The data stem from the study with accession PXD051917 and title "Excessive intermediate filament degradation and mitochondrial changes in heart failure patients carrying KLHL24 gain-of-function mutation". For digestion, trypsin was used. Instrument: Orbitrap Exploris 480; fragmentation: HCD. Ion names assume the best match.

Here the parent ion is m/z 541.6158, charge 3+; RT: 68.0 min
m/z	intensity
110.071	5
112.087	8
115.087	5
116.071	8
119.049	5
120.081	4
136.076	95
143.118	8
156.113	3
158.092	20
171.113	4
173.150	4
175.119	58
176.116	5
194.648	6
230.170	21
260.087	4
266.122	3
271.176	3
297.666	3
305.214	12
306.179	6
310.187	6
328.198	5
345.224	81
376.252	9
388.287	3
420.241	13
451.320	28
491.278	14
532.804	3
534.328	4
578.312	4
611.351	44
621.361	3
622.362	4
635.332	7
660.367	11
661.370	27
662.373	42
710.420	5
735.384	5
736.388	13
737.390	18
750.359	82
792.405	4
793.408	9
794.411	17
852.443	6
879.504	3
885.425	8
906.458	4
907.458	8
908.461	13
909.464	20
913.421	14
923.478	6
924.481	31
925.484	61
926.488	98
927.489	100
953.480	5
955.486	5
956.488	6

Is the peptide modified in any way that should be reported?
Yes, it bears a TMTpro tag on the N-terminus, carbamidomethylation on C8 and a TMTpro tag on K9.

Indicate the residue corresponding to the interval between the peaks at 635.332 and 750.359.
The gap amounts to 115.027; the matching residue is aspartate (D) at residue mass 115.027.

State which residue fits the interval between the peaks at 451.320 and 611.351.
The gap comes to 160.031. The residue that fits is cysteine (C) with carbamidomethylation, residue mass 160.031.

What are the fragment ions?
| m/z | ion |
|---|---|
| 451.320 | y(1) +K(tmtpro) |
| 611.351 | y(2) +C(cam) |
| 306.179 | y(2)++ |
| 710.420 | y(3) +V |
| 376.252 | b(1) +(tmtpro)-A |
| 491.278 | b(2) +D |
| 578.312 | b(3) +S |
| 635.332 | b(4) +G |
| 750.359 | b(5) +D |
| 913.421 | b(6) +Y |
| 297.666 | y(2)-NH3++ |
| 885.425 | a(6) |
| 260.087 | DSG internal |
| 136.076 | Imm-Y |
| 305.214 | tag ion |

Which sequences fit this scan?
(tmtpro)-ADSGDYVC(cam)K(tmtpro)
Probability: 99%
Not ruled out: none
Likely interfering peptide: (tmtpro)-DLSDGLR, charge 2, m/z 540.30; its peaks: y(1) 175.119, y(3) 345.224, y(6) 660.367, b(4) 735.384, b(5) 792.405